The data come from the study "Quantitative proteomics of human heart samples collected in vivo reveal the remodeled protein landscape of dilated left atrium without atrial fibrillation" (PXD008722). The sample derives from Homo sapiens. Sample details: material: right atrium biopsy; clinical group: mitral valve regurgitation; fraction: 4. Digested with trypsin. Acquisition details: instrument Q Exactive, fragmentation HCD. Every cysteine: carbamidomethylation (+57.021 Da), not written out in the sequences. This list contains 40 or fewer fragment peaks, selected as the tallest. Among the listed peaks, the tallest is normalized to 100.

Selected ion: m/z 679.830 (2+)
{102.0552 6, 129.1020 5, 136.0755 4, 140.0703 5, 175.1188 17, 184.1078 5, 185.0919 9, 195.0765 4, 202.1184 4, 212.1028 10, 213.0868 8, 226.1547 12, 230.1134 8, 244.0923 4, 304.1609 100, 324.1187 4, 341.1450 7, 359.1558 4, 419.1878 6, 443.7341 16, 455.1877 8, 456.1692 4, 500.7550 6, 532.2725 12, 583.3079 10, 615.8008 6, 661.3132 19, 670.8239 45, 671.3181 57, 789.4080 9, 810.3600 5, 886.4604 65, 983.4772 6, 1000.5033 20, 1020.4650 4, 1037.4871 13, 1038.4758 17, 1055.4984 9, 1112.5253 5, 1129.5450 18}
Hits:
  QTENPKELDER, confident, 99%
Modified residues: none
Explained intensity: 93%
Bond coverage: 10 of 10
Source protein: Dystrophin (DMD, P11532)
Species: Homo sapiens
Order taken from the database: none
Interpreted peaks: 102.0552 is imm E | 175.1188 is y1 | 202.1184 is a2 | 212.1028 is b2-H2O | 213.0868 is b2-NH3 | 226.1547 is int(PK) | 230.1134 is b2 | 244.0923 is int(EN) | 304.1609 is y2 | 341.1450 is b3-H2O | 359.1558 is b3 | 419.1878 is y3 | 443.7341 is y7(2+) | 455.1877 is b4-H2O | 456.1692 is b4-NH3 | 500.7550 is y8(2+) | 532.2725 is y4 | 583.3079 is int(PKELD) | 615.8008 is y10(2+) | 661.3132 is y5 | 670.8239 is parent-H2O(2+) | 671.3181 is parent-NH3(2+) | 789.4080 is y6 | 810.3600 is b7-NH3 | 886.4604 is y7 | 983.4772 is y8-NH3 | 1000.5033 is y8 | 1037.4871 is b9-H2O | 1038.4758 is b9-NH3 | 1055.4984 is b9 | 1112.5253 is y9-NH3 | 1129.5450 is y9